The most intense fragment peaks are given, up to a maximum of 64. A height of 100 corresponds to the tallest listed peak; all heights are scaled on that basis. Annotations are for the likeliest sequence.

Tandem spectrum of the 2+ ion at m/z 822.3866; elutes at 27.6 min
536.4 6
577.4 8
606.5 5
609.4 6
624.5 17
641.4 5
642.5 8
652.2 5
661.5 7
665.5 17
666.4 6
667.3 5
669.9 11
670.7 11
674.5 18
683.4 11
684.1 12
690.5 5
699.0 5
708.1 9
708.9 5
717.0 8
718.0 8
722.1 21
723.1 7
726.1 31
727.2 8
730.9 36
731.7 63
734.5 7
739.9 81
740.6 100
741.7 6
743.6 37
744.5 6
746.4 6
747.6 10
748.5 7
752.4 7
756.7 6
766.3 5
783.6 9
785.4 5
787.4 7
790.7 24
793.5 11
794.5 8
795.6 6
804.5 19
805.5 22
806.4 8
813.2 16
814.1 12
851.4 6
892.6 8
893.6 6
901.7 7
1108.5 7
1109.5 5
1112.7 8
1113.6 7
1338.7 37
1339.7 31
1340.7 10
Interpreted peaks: y4 at 536.4; y5 +E at 665.5; y6 +Q at 793.5; y7 +V at 892.6; y9 +GY at 1112.7; y11 +PE at 1338.7; y11²⁺ at 669.9; y12²⁺ +M(ox) at 743.6; b7 at 752.4; b8 +V at 851.4; b10 +QE at 1108.5; b12²⁺ +RT at 683.4; b13²⁺ +I at 739.9; y5 isotope at 666.4; b10 isotope at 1109.5; y9 isotope at 1113.6; y11 isotope at 1339.7
Proposed peptide: SAM(ox)PEGYVQERTIF, probability 99%
PTMs: oxidation on M3
Elemental formula: C72H110N18O24S
Calculated mass: 1642.7661 Da
Mass error: -4.5 ppm
Explained intensity: 32%
Cleavages seen: 9 of 13
From protein: Green fluorescent protein (GFP, P42212)
Taxon: Aequorea victoria
Peptide ends: one end was not made by the enzyme
Residues the ladder does not order: S1-A2, P4-E5, G6-Y7, R11-T12

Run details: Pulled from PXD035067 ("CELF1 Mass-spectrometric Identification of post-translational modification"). Taxonomy: Homo sapiens. The proteins were cleaved with chymotrypsin. Spectra were recorded on Orbitrap Fusion Lumos using CID fragmentation. The fragment scans are low resolution (about ±0.5 m/z).